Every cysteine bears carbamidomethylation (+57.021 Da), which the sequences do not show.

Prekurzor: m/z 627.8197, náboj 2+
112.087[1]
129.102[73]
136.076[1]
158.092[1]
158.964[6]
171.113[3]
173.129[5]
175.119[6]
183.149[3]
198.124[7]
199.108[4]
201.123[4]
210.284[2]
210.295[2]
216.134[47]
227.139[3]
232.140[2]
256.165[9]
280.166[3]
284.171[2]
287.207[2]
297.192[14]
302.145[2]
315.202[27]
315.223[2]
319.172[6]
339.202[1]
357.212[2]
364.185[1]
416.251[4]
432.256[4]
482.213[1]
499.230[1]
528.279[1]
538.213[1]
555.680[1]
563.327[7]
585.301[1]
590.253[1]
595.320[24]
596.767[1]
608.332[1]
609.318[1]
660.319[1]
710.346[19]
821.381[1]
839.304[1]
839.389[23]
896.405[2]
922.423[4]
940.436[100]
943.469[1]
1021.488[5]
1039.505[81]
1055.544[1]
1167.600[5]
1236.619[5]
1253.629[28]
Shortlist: {"SKVTEDYISGR": "secure, 99%"}
Theoretical neutral mass: 1253.6252 Da
Bond coverage: 10 of 10
Protein match: Phosphate transporter subunit ATP-binding component of ABC superfamily (pstB, A0A2K5ATB6)
Protein positions: 279-289
Measured neutral mass: 1253.625 Da
Fragment ions:
- 175.12: y1
- 232.14: y2
- 319.17: y3
- 432.26: y4
- 595.32: y5
- 710.35: y6
- 839.39: y7
- 940.44: y8
- 1039.51: y9
- 1167.60: y10
- 216.13: b2
- 315.20: b3
- 416.25: b4
- 660.32: b6
- 158.09: y1-NH3
- 302.15: y3-NH3
- 821.38: y7-H2O
- 922.42: y8-H2O
- 1021.49: y9-H2O
- 198.12: b2-H2O
- 199.11: b2-NH3
- 297.19: b3-H2O
- 287.21: a3
- 173.13: internal VT-CO
- 201.12: internal VT
- 364.19: internal YIS
- 112.09: Imm-R-NH3
- 136.08: Imm-Y

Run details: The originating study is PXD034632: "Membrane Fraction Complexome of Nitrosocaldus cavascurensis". The origin of the sample is Candidatus Nitrosocaldus cavascurensis. Conditions of this sample: material: cell membrane fraction; medium: freshwater medium with 1 mM ammonium chloride and 1 mM pyruvate; setting: bioreactor batch culture at 68 °C, pH 7.0; extract: n-dodecyl-beta-D-maltoside solubilized membrane proteins, blue-native PAGE gel bands. For digestion, trypsin was used. Data were collected on Q Exactive HF. Peaks come from MaxQuant's processed lists, in which most multiply charged fragments are given as 1+.